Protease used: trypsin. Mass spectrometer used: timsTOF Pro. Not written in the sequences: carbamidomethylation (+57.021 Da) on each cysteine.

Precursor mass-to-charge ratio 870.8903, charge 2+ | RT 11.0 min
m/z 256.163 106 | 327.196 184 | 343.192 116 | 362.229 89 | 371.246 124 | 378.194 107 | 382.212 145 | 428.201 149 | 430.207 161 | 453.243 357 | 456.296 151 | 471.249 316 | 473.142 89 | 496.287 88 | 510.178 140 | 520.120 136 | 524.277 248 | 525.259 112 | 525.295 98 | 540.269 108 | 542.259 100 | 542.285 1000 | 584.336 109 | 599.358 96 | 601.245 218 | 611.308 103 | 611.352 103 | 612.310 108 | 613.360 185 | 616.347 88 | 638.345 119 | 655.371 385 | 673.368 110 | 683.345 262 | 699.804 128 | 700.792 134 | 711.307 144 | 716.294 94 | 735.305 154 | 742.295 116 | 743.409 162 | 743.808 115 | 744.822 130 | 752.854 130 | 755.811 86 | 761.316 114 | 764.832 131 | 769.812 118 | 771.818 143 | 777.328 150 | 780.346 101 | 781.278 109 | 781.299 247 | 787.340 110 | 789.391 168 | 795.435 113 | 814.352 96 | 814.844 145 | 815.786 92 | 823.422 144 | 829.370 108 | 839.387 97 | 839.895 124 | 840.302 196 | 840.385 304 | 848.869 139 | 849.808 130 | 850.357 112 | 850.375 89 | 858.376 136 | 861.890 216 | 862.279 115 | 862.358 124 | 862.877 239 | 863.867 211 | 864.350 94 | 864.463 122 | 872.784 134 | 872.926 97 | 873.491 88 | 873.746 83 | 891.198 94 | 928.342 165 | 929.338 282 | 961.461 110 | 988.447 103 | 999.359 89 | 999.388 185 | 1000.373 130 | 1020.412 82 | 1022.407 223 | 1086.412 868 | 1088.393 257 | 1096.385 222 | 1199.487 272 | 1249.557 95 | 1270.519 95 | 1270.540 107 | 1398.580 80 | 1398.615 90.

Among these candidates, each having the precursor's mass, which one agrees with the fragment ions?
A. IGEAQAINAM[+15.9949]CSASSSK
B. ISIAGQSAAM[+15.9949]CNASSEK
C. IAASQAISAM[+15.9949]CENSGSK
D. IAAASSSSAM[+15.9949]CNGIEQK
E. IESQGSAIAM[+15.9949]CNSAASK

Best fit: C
How many b and y ions does each candidate match? 1 for A, 1 for B, 16 for C, 2 for D and 1 for E.

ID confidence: very high
Assignments: 256.16 is b3, 343.19 is b4, 378.19 is y4, 453.24 is b5-H2O, 471.25 is b5, 524.28 is b6-H2O, 525.26 is b6-NH3, 542.29 is b6, 638.35 is b7-NH3, 655.37 is b7, 699.80 is y13^2, 769.81 is y15-H2O^2, 781.30 is y7, 795.44 is b9-H2O, 814.35 is y16^2, 861.89 is parent-H2O^2, 928.34 is y8, 999.39 is y9, 1022.41 is y10-CH4SO, 1086.41 is y10, 1199.49 is y11, 1249.56 is b12, 1270.54 is y12, 1398.62 is y13